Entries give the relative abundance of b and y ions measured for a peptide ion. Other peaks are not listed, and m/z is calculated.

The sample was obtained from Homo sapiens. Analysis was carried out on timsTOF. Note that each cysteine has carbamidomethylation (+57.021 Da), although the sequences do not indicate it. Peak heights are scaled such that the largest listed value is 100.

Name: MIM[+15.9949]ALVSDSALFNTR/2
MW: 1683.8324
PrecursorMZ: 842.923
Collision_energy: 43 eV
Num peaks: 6
392.167 80 b3
463.204 73 b4
576.288 61 b5
1010.490 35 y9
1109.559 100 y10
1222.643 24 y11

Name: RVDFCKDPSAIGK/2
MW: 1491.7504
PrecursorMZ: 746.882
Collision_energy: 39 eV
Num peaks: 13
204.134 100 y2
317.218 73 y3
371.204 30 b3
572.340 72 y6
678.303 28 b5
687.367 70 y7
806.398 15 b6
815.462 73 y8
921.425 55 b7
1018.477 22 b8
1122.561 16 y10
1176.547 25 b10
1289.631 18 b11

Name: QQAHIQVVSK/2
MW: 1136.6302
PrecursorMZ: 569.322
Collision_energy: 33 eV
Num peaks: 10
333.213 45 y3
432.282 31 y4
465.220 49 b4
560.340 100 y5
578.305 48 b5
673.424 46 y6
706.363 25 b6
805.432 28 b7
810.483 50 y7
881.520 72 y8

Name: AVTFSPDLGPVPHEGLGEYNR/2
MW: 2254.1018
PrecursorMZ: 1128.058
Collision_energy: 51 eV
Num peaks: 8
419.229 81 b4
452.225 81 y3
506.261 100 b5
638.289 55 y5
718.341 40 b7
808.395 34 y7
1074.496 53 y9
1171.549 68 y10

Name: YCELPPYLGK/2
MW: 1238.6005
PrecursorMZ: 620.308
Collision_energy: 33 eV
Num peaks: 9
317.218 24 y3
324.101 34 b2
453.144 74 b3
480.282 54 y4
577.334 7 y5
674.387 100 y6
787.471 32 y7
916.514 49 y8
1076.545 35 y9

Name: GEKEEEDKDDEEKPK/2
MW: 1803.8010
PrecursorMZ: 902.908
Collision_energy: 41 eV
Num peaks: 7
444.209 33 b4
702.294 39 b6
817.321 100 b7
988.495 25 y8
1060.443 30 b9
1232.564 41 y10
1433.555 53 b12

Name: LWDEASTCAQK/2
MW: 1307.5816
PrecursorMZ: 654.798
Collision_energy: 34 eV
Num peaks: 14
300.171 68 b2
346.208 56 y3
415.198 51 b3
544.240 100 b4
607.287 86 y5
694.319 70 y6
702.309 59 b6
765.356 99 y7
803.357 59 b7
894.399 71 y8
963.388 25 b8
1009.425 94 y9
1162.483 59 b10
1195.505 17 y10